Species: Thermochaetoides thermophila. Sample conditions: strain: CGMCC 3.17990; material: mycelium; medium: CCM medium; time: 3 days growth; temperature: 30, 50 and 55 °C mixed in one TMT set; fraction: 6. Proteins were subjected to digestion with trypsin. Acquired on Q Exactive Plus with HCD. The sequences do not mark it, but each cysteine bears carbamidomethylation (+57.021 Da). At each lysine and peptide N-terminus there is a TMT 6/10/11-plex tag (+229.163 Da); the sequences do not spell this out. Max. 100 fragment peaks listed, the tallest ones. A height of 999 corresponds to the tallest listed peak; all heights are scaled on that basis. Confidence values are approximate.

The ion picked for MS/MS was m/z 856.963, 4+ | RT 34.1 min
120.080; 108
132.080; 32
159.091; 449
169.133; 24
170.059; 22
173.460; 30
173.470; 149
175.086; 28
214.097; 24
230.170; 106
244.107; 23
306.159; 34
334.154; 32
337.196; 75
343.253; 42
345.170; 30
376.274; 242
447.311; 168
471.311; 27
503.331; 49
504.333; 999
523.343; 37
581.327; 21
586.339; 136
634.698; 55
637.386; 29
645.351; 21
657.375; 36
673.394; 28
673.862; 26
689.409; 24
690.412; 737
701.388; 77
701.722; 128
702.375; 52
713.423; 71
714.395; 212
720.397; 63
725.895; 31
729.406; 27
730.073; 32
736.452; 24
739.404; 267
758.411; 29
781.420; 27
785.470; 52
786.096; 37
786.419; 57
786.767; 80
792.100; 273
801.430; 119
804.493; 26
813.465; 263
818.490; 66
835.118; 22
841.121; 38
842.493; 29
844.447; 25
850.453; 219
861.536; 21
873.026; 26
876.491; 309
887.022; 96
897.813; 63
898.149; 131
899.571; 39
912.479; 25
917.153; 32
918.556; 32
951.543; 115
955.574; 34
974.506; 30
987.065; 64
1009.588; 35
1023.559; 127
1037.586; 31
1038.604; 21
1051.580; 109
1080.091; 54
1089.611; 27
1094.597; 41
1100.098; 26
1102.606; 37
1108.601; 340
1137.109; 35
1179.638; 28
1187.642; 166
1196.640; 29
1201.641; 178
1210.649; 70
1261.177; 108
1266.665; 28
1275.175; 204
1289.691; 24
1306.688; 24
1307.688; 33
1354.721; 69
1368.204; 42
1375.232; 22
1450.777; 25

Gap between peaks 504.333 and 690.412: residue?
Here the gap is 186.079, a match for tryptophan (W) with its residue mass of 186.079.

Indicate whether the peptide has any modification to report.
None.

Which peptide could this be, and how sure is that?
LQDAGVPVLFRPLHEAEGGWFWWGAK
Reliability: 99%
Runners-up: none

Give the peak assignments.
y1 at 376.274 | y2 at 447.311 | y3 at 504.333 | y4 at 690.412 | y5 at 876.491 | y6 at 1023.559 | y8 at 1266.665 | y20²⁺ at 1306.688 | b1 at 343.253 | b2 at 471.311 | b3 at 586.339 | b4 at 657.375 | b5 at 714.395 | b6 at 813.465 | b8 at 1009.588 | b11²⁺ at 713.423 | b13²⁺ at 818.490 | b14²⁺ at 887.022 | b15²⁺ at 951.543 | b15³⁺ at 634.698 | b16²⁺ at 987.065 | b17²⁺ at 1051.580 | b17³⁺ at 701.388 | b18²⁺ at 1080.091 | b18³⁺ at 720.397 | b19²⁺ at 1108.601 | b19³⁺ at 739.404 | b20²⁺ at 1201.641 | b20³⁺ at 801.430 | b21²⁺ at 1275.175 | b21³⁺ at 850.453 | b22²⁺ at 1368.204 | b22³⁺ at 912.479 | b23³⁺ at 974.506 | y4-NH3²⁺ at 337.196 | b19-NH3²⁺ at 1100.098 | a6 at 785.470 | int. GW at 244.107 | int. WF-CO at 306.159 | int. WF at 334.154 | imm F at 120.080 | imm W at 159.091 | cleaved tag at 230.170 | b17³⁺+i at 701.722

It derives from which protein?
Uncharacterized protein (CTHT_0011220, G0S0U0, Chaetomium thermophilum), residues 304 to 329.

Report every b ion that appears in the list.
b1, b2, b3, b4, b5, b6, b8, b11, b13, b14, b15, b16, b17, b18, b19, b20, b21, b22 and b23.